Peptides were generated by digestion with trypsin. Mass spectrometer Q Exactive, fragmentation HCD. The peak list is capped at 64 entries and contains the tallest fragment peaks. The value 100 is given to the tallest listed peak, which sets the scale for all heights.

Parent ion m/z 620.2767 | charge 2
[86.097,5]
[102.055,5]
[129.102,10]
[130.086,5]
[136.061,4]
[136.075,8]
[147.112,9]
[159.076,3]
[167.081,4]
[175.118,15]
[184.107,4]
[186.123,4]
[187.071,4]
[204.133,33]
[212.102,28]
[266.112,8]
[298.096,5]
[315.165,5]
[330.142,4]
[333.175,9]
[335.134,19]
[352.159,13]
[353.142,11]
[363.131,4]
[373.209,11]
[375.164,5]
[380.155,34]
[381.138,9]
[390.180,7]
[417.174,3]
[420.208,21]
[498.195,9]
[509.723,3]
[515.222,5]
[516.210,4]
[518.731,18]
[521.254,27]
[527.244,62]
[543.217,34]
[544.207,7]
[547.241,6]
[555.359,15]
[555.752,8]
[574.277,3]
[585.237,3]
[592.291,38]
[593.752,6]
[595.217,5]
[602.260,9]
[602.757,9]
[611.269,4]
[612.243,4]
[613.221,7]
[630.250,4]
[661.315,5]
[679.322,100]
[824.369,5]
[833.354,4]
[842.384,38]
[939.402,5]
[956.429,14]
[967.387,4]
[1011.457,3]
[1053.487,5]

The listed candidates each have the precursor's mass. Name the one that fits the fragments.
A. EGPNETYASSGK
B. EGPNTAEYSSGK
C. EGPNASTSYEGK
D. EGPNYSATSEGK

D; EGPNYSATSEGK.

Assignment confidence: very strong
Identified fragments: 147.112 is y1, 204.133 is y2, 333.175 is y3, 420.208 is y4, 521.254 is y5, 592.291 is y6, 679.322 is y7, 842.384 is y8, 956.429 is y9, 1053.487 is y10, 527.244 is y10^2, 555.752 is y11^2, 187.071 is b2, 129.102 is y1-H2O, 130.086 is y1-NH3, 186.123 is y2-H2O, 315.165 is y3-H2O, 574.277 is y6-H2O, 661.315 is y7-H2O, 824.369 is y8-H2O, 939.402 is y9-NH3, 518.731 is y10-NH3^2, 547.241 is y11-NH3^2, 266.112 is b3-H2O, 380.155 is b4-H2O, 381.138 is b4-NH3, 543.217 is b5-H2O, 544.207 is b5-NH3, 630.250 is b6-H2O, 102.055 is a1, 159.076 is a2, 611.269 is prec-H2O^2, 184.107 is int PN-CO, 212.102 is int PN, 375.164 is int PNY, 136.075 is imm(Y)